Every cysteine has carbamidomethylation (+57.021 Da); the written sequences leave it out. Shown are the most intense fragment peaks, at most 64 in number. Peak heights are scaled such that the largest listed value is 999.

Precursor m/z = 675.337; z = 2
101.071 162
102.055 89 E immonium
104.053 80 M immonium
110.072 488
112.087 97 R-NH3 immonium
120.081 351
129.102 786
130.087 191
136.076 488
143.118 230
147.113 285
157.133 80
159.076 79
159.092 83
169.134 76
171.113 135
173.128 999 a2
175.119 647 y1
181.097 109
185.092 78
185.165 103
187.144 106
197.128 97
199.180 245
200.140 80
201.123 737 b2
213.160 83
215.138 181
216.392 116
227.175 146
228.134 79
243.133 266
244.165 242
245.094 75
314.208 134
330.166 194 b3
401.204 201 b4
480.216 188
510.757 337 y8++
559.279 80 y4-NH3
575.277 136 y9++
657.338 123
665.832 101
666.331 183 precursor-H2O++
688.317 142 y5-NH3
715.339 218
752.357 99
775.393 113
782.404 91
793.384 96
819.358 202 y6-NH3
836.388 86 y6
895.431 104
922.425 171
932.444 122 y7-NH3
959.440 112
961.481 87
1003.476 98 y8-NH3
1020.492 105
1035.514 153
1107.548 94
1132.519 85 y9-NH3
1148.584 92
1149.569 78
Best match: SIEALMEMNRR (confidence 0.99)
Mods: none
Formula: C54H96N18O18S2
Monoisotopic mass: 1348.6591 Da
Intensity explained: 37%
Bond coverage: 5 of 10
Protein: Disks large homolog 3 (Dlg3, P70175)
Position in protein: 779-789
Taxon: Mus musculus
Precursor neutral mass: 1348.659 Da
Order not shown by the fragments: S1-I2, M6-R10

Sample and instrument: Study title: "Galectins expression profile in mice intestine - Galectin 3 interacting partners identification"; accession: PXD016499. Taxon: Mus musculus. Experimental condition: strain: C57BL/6; material: jejunum enterocytes. The proteins were cleaved with trypsin. Ions fragmented via HCD.